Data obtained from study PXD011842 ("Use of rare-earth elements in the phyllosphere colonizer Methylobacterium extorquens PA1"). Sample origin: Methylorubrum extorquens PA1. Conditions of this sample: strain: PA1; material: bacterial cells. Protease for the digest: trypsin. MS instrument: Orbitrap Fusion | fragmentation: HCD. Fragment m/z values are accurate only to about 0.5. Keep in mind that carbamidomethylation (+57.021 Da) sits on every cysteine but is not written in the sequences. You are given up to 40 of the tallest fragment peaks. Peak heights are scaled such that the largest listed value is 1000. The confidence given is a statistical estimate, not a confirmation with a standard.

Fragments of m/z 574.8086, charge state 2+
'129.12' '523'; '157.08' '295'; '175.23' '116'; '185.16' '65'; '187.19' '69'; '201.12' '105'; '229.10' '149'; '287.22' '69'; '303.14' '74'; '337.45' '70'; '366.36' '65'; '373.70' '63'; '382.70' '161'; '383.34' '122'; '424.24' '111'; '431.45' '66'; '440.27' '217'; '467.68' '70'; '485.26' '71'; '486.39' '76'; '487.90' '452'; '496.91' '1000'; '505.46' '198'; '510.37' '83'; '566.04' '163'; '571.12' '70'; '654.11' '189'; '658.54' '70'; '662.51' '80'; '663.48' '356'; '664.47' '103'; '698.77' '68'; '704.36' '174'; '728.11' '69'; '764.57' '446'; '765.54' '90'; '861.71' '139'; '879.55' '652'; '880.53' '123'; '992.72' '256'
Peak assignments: 175.23 = y_1 +R, 303.14 = y_2 +K, 505.46 = y_4 +AM, 663.48 = y_6 +SA, 764.57 = y_7 +T, 382.70 = y_7^2+, 879.55 = y_8 +D, 440.27 = y_8^2+, 992.72 = y_9 +L, 496.91 = y_9^2+, 157.08 = b_2 +GV, 486.39 = b_5 +LDT, 431.45 = y_8-H2O^2+, 129.12 = a_2, 487.90 = b_10^2+ or y_9-H2O^2+, 566.04 = prec-H2O^2+, 664.47 = y_6 M+1, 765.54 = y_7 M+1, 880.53 = y_8 M+1
ID: GVLDTSAAMKR (0.99)
PTMs: none; Molecular formula: C47H85N15O16S; Error: +0.6 ppm; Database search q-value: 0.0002; Precursor neutral mass: 1147.603 Da